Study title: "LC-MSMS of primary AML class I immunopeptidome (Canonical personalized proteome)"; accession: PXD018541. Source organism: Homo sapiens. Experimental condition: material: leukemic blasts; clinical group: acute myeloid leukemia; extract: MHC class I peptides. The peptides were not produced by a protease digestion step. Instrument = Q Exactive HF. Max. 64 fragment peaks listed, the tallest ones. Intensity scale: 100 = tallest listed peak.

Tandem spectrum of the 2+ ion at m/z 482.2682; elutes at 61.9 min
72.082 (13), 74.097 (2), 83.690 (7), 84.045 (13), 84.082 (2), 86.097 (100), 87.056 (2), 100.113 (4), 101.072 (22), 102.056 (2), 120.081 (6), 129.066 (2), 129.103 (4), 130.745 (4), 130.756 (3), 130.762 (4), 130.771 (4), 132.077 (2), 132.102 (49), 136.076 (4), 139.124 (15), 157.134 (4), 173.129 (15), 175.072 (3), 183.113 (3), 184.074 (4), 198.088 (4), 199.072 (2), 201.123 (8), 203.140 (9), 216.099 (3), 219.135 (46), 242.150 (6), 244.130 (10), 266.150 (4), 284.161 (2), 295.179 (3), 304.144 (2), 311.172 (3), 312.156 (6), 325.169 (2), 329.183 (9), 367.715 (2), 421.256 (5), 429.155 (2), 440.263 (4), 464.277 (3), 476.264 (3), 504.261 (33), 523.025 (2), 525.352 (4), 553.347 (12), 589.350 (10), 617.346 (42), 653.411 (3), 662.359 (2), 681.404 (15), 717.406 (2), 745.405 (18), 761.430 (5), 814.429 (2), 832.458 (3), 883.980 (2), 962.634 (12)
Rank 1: M[+15.9949]RTVIQSL
Match probability: 99%
Modifications: oxidation on M1
Elemental formula: C40H74N12O13S
Calculated mass: 962.5219 Da
Precursor error: -0.1 ppm
Bonds covered: 5 of 7
Taxon: Homo sapiens
Precursor neutral mass: 962.522 Da
Residues the ladder does not order: M1-R2, T3-V4
Fragment annotation: 72.08 -> imm V, 84.05 -> imm Q-NH3, 86.10 -> imm L/I, 101.07 -> imm Q, 132.10 -> y1, 198.09 -> int(QS-H2O), 201.12 -> y2-H2O, 216.10 -> int(QS), 219.14 -> y2, 242.15 -> int(IQ), 304.14 -> b2, 329.18 -> y3-H2O, 440.26 -> b4-CH4SO, 476.26 -> a4, 504.26 -> b4, 553.35 -> b5-CH4SO, 589.35 -> a5, 617.35 -> b5, 681.40 -> b6-CH4SO, 717.41 -> a6, 745.41 -> b6, 814.43 -> b7-H2O